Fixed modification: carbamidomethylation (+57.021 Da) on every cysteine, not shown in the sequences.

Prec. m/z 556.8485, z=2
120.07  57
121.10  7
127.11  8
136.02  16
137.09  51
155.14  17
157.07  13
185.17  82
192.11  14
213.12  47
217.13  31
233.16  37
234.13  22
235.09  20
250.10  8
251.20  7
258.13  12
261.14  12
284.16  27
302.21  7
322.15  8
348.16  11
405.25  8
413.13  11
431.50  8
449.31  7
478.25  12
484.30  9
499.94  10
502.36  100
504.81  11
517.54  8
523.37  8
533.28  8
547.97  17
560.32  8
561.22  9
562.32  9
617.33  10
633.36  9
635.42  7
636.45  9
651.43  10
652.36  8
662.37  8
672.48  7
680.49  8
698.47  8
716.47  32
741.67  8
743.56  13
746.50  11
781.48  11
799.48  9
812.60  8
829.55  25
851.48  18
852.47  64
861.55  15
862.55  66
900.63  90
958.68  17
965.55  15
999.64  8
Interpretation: LVAIVDPHIK[+8.0142] (firm, 99%)
Elemental formula: C46[13C]6H89N11[15N]2O13
Theoretical neutral mass: 1111.6845 Da
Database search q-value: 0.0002
Neutral mass: 1111.682 Da
Annotated peaks: [(137.09, "y1-H2O"), (155.14, "y1"), (185.17, "a2"), (213.12, "b2"), (284.16, "b3"), (405.25, "y3"), (484.30, "y4-H2O"), (502.36, "y4"), (547.97, "precursor-H2O 2+"), (617.33, "y5"), (680.49, "a7"), (698.47, "y6-H2O"), (716.47, "y6"), (829.55, "y7"), (900.63, "y8"), (958.68, "b9"), (999.64, "y9")]

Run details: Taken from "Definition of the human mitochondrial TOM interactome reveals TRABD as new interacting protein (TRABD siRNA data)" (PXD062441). The sample originates from Homo sapiens. SILAC-labelled HEK293 Flp-In T-REx cells, siRNA knockdown for 72 h, equal lysate amounts mixed, urea lysis, reduction/alkylation, tryptic in-solution digestion; Vanquish Neo UHPLC coupled to Orbitrap Ascend Tribrid. Conditions of this sample: strain: HEK293 Flp-In T-REx; material: whole cell lysate; medium: SILAC DMEM high glucose with 10% dialyzed FBS; time: 72 h after siRNA transfection; silac mix: TRABD siRNA versus non-targeting siRNA. Digestion enzyme: trypsin. Note that the data were acquired on Orbitrap Ascend with HCD fragmentation. Low-resolution MS/MS; allow 0.5 m/z on fragment masses.